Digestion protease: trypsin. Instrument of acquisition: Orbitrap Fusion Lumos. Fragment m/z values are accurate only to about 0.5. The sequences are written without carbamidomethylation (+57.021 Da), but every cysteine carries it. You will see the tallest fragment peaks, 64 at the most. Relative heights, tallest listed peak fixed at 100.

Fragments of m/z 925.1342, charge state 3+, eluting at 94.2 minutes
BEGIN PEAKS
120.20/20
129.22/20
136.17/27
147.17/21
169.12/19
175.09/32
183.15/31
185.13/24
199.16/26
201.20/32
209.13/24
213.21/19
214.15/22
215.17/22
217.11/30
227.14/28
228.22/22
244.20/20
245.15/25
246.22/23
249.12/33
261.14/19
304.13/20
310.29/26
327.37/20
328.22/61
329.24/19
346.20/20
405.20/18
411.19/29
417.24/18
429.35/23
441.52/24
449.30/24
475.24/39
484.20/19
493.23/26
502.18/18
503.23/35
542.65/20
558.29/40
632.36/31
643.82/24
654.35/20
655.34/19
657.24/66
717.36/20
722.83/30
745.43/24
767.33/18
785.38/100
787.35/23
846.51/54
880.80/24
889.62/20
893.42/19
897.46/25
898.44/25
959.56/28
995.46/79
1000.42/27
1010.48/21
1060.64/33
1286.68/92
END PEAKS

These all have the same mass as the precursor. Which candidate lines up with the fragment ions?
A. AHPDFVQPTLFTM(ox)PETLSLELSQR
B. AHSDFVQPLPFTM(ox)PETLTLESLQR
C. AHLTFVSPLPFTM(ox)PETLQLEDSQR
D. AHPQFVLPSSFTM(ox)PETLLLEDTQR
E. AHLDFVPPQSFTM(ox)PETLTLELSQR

B, sequence AHSDFVQPLPFTM(ox)PETLTLESLQR.

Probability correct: 99%
Peaks accounted for: 120.20 is imm(F), 175.09 is y1+, 209.13 is b2+, 411.19 is b4+, 503.23 is y4+, 558.29 is b5+, 632.36 is y5+, 643.82 is y11++, 657.24 is b6+, 717.36 is y12++, 745.43 is y6+, 767.33 is b7-H2O+, 785.38 is b7+, 846.51 is y7+, 959.56 is y8+, 995.46 is b9+, 1060.64 is y9+, 1286.68 is y11+